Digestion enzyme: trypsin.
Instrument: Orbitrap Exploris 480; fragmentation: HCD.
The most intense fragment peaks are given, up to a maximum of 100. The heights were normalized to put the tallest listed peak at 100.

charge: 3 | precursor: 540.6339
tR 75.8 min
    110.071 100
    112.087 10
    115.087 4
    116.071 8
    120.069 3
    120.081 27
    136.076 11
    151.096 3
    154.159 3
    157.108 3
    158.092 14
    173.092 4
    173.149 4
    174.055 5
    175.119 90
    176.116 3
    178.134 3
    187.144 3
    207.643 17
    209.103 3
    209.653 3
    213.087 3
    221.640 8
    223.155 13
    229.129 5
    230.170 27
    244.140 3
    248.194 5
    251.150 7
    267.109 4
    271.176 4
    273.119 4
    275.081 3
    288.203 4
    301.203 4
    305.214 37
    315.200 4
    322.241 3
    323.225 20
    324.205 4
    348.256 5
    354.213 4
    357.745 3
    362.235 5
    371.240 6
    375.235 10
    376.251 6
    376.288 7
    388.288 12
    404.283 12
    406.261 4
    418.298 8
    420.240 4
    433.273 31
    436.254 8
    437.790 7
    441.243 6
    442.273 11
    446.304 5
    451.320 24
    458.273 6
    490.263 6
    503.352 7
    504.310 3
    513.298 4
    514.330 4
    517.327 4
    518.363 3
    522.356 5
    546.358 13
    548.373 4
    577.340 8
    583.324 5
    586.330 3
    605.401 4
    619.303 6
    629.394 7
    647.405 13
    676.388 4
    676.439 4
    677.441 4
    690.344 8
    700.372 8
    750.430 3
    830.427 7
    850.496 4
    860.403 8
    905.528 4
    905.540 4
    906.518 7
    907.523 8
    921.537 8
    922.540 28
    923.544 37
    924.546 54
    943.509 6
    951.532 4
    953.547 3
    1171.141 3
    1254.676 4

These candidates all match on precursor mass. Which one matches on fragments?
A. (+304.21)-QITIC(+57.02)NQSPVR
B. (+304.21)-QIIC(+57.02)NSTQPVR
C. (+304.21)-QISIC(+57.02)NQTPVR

(A)

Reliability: very high, 99%
Interpreted peaks: y1+ at 175.119, cleaved tag at 305.214, b1+ at 433.273, y1-NH3+ at 158.092, b2+ at 546.358, b3+ at 647.405, R-NH3 immonium at 112.087, y7+ at 860.403, y6+ at 700.372, b3-H2O+ at 629.394, y4+ at 458.273, y4-NH3+ at 441.243, y3+ at 371.240, y3-NH3+ at 354.213, y1-H2O+ at 157.108, a2+ at 518.363, y5+ at 586.330